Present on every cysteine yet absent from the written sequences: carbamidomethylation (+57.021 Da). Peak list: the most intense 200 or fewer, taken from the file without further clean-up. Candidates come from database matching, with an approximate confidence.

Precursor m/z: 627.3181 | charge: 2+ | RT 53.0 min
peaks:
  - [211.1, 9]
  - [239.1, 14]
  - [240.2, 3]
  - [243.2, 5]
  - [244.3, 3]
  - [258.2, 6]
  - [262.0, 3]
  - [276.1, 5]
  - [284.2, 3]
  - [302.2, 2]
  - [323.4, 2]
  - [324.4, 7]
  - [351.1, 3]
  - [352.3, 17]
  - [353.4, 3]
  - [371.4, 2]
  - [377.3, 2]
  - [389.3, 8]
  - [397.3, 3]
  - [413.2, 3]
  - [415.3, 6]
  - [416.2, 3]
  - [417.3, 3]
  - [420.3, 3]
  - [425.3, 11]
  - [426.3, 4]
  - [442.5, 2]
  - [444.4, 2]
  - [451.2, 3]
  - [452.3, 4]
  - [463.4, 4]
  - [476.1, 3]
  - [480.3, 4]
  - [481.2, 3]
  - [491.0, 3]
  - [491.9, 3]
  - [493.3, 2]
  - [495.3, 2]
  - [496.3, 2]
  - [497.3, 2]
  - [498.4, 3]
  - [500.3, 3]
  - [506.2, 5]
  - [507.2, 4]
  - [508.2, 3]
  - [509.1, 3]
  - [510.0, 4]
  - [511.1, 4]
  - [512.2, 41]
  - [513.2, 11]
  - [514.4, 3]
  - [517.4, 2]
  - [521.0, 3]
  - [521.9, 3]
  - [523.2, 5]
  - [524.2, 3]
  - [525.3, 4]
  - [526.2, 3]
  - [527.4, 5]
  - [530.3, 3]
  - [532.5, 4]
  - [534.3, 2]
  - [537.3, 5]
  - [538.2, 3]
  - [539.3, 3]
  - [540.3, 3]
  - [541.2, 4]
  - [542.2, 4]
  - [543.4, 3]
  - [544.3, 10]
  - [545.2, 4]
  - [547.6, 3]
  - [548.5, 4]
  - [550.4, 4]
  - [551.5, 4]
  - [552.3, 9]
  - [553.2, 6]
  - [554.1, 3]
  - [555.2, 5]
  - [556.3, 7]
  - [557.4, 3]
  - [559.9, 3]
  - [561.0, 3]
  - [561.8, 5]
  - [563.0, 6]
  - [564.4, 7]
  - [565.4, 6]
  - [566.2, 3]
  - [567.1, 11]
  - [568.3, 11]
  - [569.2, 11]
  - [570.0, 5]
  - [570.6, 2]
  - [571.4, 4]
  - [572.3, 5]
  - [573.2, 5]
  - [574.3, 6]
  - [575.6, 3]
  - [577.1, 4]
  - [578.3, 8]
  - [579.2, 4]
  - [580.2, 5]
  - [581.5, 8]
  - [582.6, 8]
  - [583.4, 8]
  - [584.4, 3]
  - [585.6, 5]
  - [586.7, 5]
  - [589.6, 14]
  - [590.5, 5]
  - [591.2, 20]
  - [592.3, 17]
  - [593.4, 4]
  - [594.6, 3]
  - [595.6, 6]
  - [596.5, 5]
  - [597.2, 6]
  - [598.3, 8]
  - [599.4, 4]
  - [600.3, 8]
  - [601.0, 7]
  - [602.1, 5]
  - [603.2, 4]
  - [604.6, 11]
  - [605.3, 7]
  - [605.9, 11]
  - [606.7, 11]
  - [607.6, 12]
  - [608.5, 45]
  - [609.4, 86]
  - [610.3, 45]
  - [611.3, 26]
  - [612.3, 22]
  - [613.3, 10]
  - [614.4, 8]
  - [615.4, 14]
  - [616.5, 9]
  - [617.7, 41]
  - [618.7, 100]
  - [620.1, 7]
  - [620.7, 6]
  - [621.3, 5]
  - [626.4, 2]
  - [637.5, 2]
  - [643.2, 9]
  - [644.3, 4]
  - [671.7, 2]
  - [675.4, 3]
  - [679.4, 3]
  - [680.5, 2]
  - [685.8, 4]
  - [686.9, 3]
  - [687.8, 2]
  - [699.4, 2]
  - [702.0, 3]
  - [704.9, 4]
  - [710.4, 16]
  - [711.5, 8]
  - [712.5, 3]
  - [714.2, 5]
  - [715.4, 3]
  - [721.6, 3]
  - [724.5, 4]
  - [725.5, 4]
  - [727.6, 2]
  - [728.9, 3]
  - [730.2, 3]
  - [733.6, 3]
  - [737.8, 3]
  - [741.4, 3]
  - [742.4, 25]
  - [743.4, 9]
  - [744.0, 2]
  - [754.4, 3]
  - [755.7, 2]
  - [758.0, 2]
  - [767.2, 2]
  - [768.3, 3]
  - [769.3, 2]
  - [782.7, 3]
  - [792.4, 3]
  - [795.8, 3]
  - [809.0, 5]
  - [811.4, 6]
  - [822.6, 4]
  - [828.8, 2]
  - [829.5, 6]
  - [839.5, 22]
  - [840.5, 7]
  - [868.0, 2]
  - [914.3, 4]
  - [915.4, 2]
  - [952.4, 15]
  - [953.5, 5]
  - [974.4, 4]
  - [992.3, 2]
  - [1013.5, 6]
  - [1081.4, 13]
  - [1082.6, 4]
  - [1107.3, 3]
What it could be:
1. ATELEVVSYDK - 99%
Molecular formula: C55H88N12O21
Theoretical neutral mass: 1252.6187 Da
Error: +2.4 ppm
Intensity explained: 25%
Protein match: Periplasmic serine protease DO (BB_0104, O51131)
Residues: 124-134
Species: Borreliella burgdorferi
Neutral mass: 1252.622 Da
Fragment ions: y3+ +YDK = 425.3; y4+ +S = 512.2; y5+ +V = 611.3; y6+ +V = 710.4; y7+ +E = 839.5; y8+ +L = 952.4; y9+ +E = 1081.4; b3+ +ATE = 302.2; b4+ +L = 415.3; b5+ +E = 544.3; b6+ +V = 643.2; b7+ +V = 742.4; b8+ +S = 829.5; prec-H2O++ = 618.7; y3+ 13C = 426.3; y4+ 13C = 513.2; b5+ 13C = 545.2; b6+ 13C = 644.3; y6+ 13C = 711.5; b7+ 13C = 743.4; y7+ 13C = 840.5; y8+ 13C = 953.5

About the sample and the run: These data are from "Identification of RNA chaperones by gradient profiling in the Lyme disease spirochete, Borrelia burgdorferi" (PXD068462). This sample is of Borreliella burgdorferi origin. Cell lysate separated on 10-40% glycerol gradient into 20 fractions; filter-aided SDS/urea digestion with trypsin, C18 desalting; nanoAcquity BEH C18 nanoLC, LTQ Orbitrap Velos, top-10 data-dependent CID, label-free. Experimental condition: run type: fraction series; strain: B31-5A4; material: cell lysate; medium: BSK-II medium; extract: glycerol gradient 10-40% fraction; fraction: fraction 7. The digestion used trypsin. Mass spectrometer LTQ Orbitrap Velos, fragmentation CID. Fragment m/z values are accurate only to about 0.5.